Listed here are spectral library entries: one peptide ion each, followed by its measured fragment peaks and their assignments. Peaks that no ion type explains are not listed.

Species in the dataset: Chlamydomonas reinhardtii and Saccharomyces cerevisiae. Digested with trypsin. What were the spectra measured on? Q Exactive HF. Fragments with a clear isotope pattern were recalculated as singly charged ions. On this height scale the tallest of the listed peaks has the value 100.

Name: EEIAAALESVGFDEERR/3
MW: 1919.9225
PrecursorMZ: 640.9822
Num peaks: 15
175.119 27 y1
231.097 19 a2
241.082 13 b2-H2O
259.092 30 b2
331.219 10 y2
354.166 32 b3-H2O
425.203 17 b4-H2O
589.300 10 y4
1094.518 20 y9
1223.563 19 y10
1336.648 36 y11
1407.682 75 y12
1478.719 100 y13
1549.762 97 y14
1662.851 46 y15
Assignment confidence: 99%

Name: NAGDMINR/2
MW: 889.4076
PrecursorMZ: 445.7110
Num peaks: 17
86.097 70 imm. L/I
87.056 18 a1
88.040 39 imm. D
104.053 16 imm. M
112.087 7 imm. R-NH3
158.093 100 a2
175.119 47 y1
186.088 43 b2
244.092 6 internal AGD
272.137 10 y2-NH3
289.163 18 y2
402.244 31 y3
533.286 41 y4
648.311 15 y5
687.314 7 y6-H2O
705.334 58 y6
776.378 7 y7
Assignment confidence: 99%

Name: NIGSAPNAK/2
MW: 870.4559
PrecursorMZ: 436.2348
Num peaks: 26
70.066 9 imm. P
84.081 11 imm. K-NH3
86.097 38 imm. L/I
87.056 4 a1
129.102 18 y1-H2O
130.087 4 y1-NH3
147.113 8 y1
159.077 2 internal SA
171.113 1 internal IG
200.140 100 a2
201.124 2 y2-NH3
211.108 2 b2-NH3
212.103 7 internal PN
218.151 5 y2
228.134 12 b2
268.128 1 b3-NH3
283.140 6 internal APN
314.182 1 y3-H2O
332.193 1 y3
411.235 2 y4-H2O
412.216 5 y4-NH3
429.246 33 y4
500.280 4 y5
587.315 4 y6
626.327 3 y7-H2O
644.337 40 y7
Assignment confidence: 99%